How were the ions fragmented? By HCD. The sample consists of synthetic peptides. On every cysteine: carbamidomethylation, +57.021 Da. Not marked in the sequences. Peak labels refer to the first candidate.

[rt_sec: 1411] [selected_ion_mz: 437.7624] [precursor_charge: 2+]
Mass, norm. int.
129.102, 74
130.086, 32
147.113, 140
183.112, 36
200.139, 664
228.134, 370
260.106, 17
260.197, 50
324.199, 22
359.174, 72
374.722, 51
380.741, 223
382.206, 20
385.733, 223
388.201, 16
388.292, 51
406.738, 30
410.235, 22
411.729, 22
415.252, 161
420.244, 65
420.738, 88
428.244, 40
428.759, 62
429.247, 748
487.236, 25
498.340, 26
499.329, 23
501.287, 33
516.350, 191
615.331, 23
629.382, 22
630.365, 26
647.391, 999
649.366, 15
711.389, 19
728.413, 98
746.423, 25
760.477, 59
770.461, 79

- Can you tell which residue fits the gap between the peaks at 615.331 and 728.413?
  The separation is 113.082, consistent with leucine or isoleucine (L/I) at residue mass 113.084.

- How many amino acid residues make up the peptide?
  It contains 7 residues.

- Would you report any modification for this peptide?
  No reportable modification.

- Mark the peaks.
  147.113 (y1+ +K); 260.197 (y2+ +L); 388.292 (y3+ +K); 516.350 (y4+ +Q); 647.391 (y5+ +M); 324.199 (y5++); 760.477 (y6+ +L); 380.741 (y6++); 228.134 (b2+ +NL); 359.174 (b3+ +M); 487.236 (b4+ +Q); 615.331 (b5+ +K); 728.413 (b6+ +L); 129.102 (y1-H2O+); 130.086 (y1-NH3+); 498.340 (y4-H2O+); 630.365 (y5-NH3+); 711.389 (b6-NH3+); 200.139 (a2+); 428.759 (prec-H2O++); 429.247 (prec-NH3++); 260.106 (internal MQ); 388.201 (internal MQK); 501.287 (internal LMQK)

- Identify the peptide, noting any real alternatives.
  NLMQKLK
How sure: almost certain, 99%

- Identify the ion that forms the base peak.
  m/z 647.391 represents y5+, namely the last 5 residues (MQKLK), charge 1+.

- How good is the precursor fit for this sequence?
  A theoretical m/z of 437.7626 puts the error at -0.4 ppm.

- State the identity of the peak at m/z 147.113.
  That's y1+ at m/z 147.113, in other words the last residue (K), charge 1+.